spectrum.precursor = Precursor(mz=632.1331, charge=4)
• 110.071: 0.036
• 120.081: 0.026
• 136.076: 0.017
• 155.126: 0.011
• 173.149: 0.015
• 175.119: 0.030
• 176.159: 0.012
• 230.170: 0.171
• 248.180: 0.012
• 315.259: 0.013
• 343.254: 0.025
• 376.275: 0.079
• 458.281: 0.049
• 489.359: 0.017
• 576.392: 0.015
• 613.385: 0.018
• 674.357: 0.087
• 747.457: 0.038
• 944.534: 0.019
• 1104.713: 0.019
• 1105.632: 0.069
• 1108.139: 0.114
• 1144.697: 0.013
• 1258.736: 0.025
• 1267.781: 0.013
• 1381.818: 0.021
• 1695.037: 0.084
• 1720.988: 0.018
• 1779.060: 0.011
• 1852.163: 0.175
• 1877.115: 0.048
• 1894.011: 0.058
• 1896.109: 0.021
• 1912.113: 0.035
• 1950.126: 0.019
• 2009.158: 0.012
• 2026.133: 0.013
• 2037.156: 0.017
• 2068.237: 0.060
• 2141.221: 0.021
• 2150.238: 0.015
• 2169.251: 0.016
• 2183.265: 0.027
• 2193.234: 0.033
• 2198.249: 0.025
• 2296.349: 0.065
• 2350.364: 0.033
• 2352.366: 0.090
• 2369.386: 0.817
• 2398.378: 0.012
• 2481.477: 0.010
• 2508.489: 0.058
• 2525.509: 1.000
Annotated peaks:
- imm(Y), 136.08
- whole tag, 230.17
- a1, 315.26
- b1, 343.25
- y1, 376.28
- b2, 458.28
- y2, 489.36
- y3, 576.39
- b4, 674.36
- y5, 747.46
- y6, 1104.71
- b6, 1144.70
- b7, 1258.74
- y7, 1267.78
- y8, 1381.82
- b9, 1779.06
- y10, 1852.16
- b11, 1950.13
- a12, 2009.16
- b12, 2037.16
- y12, 2068.24
- b13, 2150.24
- y13, 2183.27
- parent, 2525.51
Proposed peptides:
#1 [+229.1629]-LDTDLK[+229.1629]NYK[+229.1629]GNSIK[+229.1629]	very high
PTMs: a TMT 6/10/11-plex tag on the N-terminus, a TMT 6/10/11-plex tag on K6, a TMT 6/10/11-plex tag on K9 and a TMT 6/10/11-plex tag on K14 | Calculated monoisotopic mass: 2524.5036 Da | Mass error: -0.1 ppm | Bond coverage: 10 of 13 | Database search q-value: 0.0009 | Source protein: COP9 signalosome complex subunit 1 (GPS1, Q13098) | Residues: 145-158 | Order not shown by the fragments: T3-D4, L5-K6, G10-N11

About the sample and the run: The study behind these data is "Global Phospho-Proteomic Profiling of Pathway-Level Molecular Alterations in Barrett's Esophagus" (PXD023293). Sample origin: Homo sapiens. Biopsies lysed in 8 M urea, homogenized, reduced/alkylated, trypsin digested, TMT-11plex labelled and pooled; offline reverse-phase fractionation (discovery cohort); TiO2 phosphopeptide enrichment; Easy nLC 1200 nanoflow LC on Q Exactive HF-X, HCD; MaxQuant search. Sample details: material: esophageal biopsy; multiplexed: Barrett's esophagus, paired adjacent normal and non-Barrett's control biopsies. Digestion protease: trypsin. The data come from Q Exactive HF-X. Processing: isotope clusters collapsed and converted to charge 1; other peaks left as measured.